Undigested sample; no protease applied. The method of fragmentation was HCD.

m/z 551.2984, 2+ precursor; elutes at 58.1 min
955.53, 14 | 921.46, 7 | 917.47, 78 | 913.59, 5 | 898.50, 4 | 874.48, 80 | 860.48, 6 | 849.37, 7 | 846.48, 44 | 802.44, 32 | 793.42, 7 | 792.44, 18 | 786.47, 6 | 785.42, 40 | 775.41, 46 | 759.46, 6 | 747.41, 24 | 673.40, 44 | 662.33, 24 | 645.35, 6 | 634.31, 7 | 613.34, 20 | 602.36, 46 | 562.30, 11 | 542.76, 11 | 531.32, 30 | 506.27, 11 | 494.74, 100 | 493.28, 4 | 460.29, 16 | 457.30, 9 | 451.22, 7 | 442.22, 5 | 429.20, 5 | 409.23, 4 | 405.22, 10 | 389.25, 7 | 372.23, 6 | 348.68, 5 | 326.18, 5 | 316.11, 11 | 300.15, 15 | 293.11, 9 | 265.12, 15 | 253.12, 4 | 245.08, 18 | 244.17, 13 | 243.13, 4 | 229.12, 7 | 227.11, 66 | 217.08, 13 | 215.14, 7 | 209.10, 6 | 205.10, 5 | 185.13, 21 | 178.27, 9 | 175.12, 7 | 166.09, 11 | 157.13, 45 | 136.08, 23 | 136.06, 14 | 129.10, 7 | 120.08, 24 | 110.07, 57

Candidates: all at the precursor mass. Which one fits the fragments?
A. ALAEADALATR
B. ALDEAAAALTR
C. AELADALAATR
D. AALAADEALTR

Selected: B, ALDEAAAALTR. Matches among the b and y ions: 5 for A, 11 for B, 3 for C and 3 for D.

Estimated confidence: near certain, 99%
Peak labels:
  157.13 a2
  175.12 y1
  185.13 b2
  300.15 b3
  316.11 internal DEA
  372.23 y3-NH3
  389.25 y3
  429.20 b4
  460.29 y4
  531.32 y5
  602.36 y6
  673.40 y7
  785.42 y8-NH3
  802.44 y8
  917.47 y9